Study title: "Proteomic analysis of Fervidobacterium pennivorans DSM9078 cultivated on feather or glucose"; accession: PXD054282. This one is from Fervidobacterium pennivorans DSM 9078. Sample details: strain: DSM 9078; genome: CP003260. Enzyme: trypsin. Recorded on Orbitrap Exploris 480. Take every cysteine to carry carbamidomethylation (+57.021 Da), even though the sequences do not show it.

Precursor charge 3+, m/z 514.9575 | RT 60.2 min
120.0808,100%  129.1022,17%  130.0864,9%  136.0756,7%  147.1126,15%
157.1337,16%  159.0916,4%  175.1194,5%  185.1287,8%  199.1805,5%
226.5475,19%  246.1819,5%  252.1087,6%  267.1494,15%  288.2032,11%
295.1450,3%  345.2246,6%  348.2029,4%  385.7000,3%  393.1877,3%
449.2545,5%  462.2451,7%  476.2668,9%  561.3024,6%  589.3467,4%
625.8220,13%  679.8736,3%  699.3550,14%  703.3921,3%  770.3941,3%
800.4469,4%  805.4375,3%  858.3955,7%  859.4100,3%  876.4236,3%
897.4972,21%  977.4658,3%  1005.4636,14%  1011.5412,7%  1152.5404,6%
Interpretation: LAPLHNPPNIMGIR (high)
Chemical formula: C69H115N21O17S
Theoretical neutral mass: 1541.8501 Da
Precursor error: +0.4 ppm
Share of listed intensity explained: 28%
Protein's organism: Fervidobacterium pennivorans
Peptide ends: one end was not made by the enzyme
Order taken from the database: L1-A2, P3-H5
What each peak is:
120.0808,100%[?]  129.1022,17%[?]  130.0864,9%[?]  136.0756,7%[?]  147.1126,15%[?]
157.1337,16%[a_2]  159.0916,4%[?]  175.1194,5%[y_1]  185.1287,8%[b_2]  199.1805,5%[?]
226.5475,19%[?]  246.1819,5%[?]  252.1087,6%[?]  267.1494,15%[?]  288.2032,11%[y_2]
295.1450,3%[?]  345.2246,6%[y_3]  348.2029,4%[PLH internal]  385.7000,3%[?]  393.1877,3%[?]
449.2545,5%[y_8^2]  462.2451,7%[PLHN internal]  476.2668,9%[y_4]  561.3024,6%[?]  589.3467,4%[y_5]
625.8220,13%[?]  679.8736,3%[y_12^2]  699.3550,14%[?]  703.3921,3%[y_6]  770.3941,3%[?]
800.4469,4%[y_7]  805.4375,3%[?]  858.3955,7%[?]  859.4100,3%[?]  876.4236,3%[?]
897.4972,21%[y_8]  977.4658,3%[?]  1005.4636,14%[?]  1011.5412,7%[y_9]  1152.5404,6%[?]